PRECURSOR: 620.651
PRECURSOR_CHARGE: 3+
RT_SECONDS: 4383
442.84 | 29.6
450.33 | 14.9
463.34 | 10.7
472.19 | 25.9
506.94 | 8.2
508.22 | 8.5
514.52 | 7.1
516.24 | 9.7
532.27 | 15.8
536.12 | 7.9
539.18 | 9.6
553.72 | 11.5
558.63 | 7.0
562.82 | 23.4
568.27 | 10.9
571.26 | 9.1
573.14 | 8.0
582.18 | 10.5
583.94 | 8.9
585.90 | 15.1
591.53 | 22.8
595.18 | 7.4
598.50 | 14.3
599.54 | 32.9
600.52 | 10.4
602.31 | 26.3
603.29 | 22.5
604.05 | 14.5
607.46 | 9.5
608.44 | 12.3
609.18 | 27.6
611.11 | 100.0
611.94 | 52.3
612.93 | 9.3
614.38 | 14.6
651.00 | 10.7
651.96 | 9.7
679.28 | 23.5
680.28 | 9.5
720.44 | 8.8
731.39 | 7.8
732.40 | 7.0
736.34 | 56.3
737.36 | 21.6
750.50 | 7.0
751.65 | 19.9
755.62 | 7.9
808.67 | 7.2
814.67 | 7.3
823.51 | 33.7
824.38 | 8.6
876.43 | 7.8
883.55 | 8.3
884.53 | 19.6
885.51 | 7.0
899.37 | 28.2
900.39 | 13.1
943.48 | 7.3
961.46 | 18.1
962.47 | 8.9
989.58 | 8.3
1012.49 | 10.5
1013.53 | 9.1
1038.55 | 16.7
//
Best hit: TLTSLSSVTAYGFDLER (0.99)
Mods: none | Calculated monoisotopic mass: 1858.9313 Da | Intensity explained: 32% | Bond coverage: 8 of 16 | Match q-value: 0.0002 | Observed mass: 1858.931 Da | Residues the ladder does not order: T1-L2, T3-L5, T9-A10, D14-R17
Marked peaks:
532.27  y(4)+
679.28  y(5)+
736.34  y(6)+
899.37  y(7)+
450.33  y(7)++
536.12  y(9)++
585.90  y(10)++
823.51  y(15)++
516.24  b(5)+
961.46  b(10)+
562.82  b(11)++
591.53  b(12)++
943.48  b(10)-H2O+
680.28  y(5)+ isotope
737.36  y(6)+ isotope
900.39  y(7)+ isotope
962.47  b(10)+ isotope

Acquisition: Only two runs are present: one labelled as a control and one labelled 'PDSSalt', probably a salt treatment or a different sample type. Protease for the digest: trypsin. Fragmentation was done with CID. MS2 resolution: low (0.5 m/z tolerance).